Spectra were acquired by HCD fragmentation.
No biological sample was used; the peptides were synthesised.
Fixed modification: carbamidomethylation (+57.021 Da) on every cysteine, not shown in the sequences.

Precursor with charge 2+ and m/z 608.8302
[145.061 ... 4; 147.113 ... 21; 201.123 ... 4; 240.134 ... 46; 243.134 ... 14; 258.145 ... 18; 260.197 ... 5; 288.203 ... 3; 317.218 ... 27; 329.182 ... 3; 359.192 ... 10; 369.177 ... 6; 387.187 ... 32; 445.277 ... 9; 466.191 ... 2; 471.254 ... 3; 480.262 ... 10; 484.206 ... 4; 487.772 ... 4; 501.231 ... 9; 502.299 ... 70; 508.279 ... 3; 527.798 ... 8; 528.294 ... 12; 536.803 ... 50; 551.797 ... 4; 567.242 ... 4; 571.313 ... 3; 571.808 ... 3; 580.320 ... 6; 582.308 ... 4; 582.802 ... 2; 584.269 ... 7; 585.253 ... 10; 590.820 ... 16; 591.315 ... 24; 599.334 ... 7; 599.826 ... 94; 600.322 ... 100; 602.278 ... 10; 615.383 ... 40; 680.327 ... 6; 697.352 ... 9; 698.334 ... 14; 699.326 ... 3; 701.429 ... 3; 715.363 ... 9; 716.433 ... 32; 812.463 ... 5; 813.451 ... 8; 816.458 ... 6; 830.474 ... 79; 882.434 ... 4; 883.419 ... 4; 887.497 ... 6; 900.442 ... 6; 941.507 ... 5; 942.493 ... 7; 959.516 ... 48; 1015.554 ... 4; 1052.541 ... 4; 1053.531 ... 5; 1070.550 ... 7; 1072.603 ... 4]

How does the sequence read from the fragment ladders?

Precursor m/z 608.8302 at 2+ works out to 1215.646 Da neutral mass.

y fragments, read from the C-terminus, starting with one water and one proton (19.018):
y1 147.113: +128.095 = K
y2 260.197: +113.084 = L/I
y3 317.218: +57.021 = G
y4 445.277: +128.059 = Q
y5 502.299: +57.022 = G
y6 615.383: +113.084 = L/I
y7 716.433: +101.050 = T
y8 830.474: +114.041 = N
y9 959.516: +129.042 = E
y10 1072.603: +113.087 = L/I
Subtracting the last y ion from MH+: 144.05 = maybe G + S; order not shown

b series read N-terminus first; origin at a proton (1.007):
b2 145.061: +144.054 = maybe G + S; order not shown
b3 258.145: +113.084 = L/I
b4 387.187: +129.042 = E
b5 501.231: +114.044 = N
b6 602.278: +101.047 = T
b7 715.363: +113.085 = L/I
b9 900.442: +185.079 = maybe A + N, or G + Q; order not shown
b11 1070.550: +170.108 = maybe A + V, or G + L/I; order not shown
What is left from the last b ion to MH+ less water: 128.09 = K

These steps get as far as [gap 144.054]LENTLGQGLK, leaving the gaps open. L stands for leucine or isoleucine, which have the same mass.

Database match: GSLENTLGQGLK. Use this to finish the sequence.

Gap 144.054 -> GS (144.053)
The whole peptide comes to 1215.646 Da, against 1215.646 measured.

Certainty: 99%
Identified fragments:
| m/z | ion |
|---|---|
| 145.061 | b2 |
| 147.113 | y1 |
| 201.123 | int. SL |
| 240.134 | b3-H2O |
| 243.134 | int. LE |
| 258.145 | b3 |
| 260.197 | y2 |
| 317.218 | y3 |
| 329.182 | int. NTL |
| 359.192 | a4 |
| 369.177 | b4-H2O |
| 387.187 | b4 |
| 445.277 | y4 |
| 471.254 | y9-H2O++ |
| 480.262 | y9++ |
| 484.206 | b5-NH3 |
| 501.231 | b5 |
| 502.299 | y5 |
| 527.798 | y10-H2O++ |
| 528.294 | y10-NH3++ |
| 536.803 | y10++ |
| 571.313 | y11-H2O++ |
| 571.808 | y11-NH3++ |
| 580.320 | y11++ |
| 584.269 | b6-H2O |
| 585.253 | b6-NH3 |
| 599.826 | parent-H2O++ |
| 600.322 | parent-NH3++ |
| 602.278 | b6 |
| 615.383 | y6 |
| 697.352 | b7-H2O |
| 698.334 | b7-NH3 |
| 715.363 | b7 |
| 716.433 | y7 |
| 812.463 | y8-H2O |
| 813.451 | y8-NH3 |
| 830.474 | y8 |
| 882.434 | b9-H2O |
| 883.419 | b9-NH3 |
| 900.442 | b9 |
| 941.507 | y9-H2O |
| 942.493 | y9-NH3 |
| 959.516 | y9 |
| 1052.541 | b11-H2O |
| 1053.531 | b11-NH3 |
| 1070.550 | b11 |
| 1072.603 | y10 |